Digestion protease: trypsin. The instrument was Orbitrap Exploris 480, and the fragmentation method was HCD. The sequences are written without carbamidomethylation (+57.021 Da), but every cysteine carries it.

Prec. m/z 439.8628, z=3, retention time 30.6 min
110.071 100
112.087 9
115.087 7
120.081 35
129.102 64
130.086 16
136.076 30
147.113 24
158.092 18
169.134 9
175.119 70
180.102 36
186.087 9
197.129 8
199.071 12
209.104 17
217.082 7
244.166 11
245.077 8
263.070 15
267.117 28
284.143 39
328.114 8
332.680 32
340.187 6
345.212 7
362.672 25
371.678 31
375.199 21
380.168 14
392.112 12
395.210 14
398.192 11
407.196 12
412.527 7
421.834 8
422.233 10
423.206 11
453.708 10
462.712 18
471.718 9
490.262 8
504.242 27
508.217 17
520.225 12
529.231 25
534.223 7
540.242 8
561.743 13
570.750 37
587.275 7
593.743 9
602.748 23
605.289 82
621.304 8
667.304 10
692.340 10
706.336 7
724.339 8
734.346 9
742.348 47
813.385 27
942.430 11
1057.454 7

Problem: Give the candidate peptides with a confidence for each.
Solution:
* IM[Oxidation]DEAHTEAER: 99%

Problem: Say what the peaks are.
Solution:
- imm(H), 110.071
- imm(R-NH3), 112.087
- y1-NH3, 158.092
- y1, 175.119
- b2-CH4SO, 197.129
- internal AH, 209.104
- internal DE-CO, 217.082
- internal DE, 245.077
- internal M[Oxidation]D, 263.070
- y6-H2O++, 362.672
- y6++, 371.678
- y3, 375.199
- internal M[Oxidation]DE, 392.112
- y7-H2O++, 398.192
- y7++, 407.196
- y8-H2O++, 462.712
- y8++, 471.718
- y4, 504.242
- y9-H2O++, 520.225
- y9++, 529.231
- y10-CH4SO++, 570.750
- y5-H2O, 587.275
- y10-H2O++, 593.743
- y10++, 602.748
- y5, 605.289
- y6-H2O, 724.339
- y6, 742.348
- y7, 813.385
- y8, 942.430
- y9, 1057.454

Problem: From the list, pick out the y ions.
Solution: y1, y3, y4, y5, y6, y7, y8, y9 and y10.

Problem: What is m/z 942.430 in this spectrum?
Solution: For m/z 942.430, the assignment is y8: the last 8 residues (EAHTEAER), charge 1+.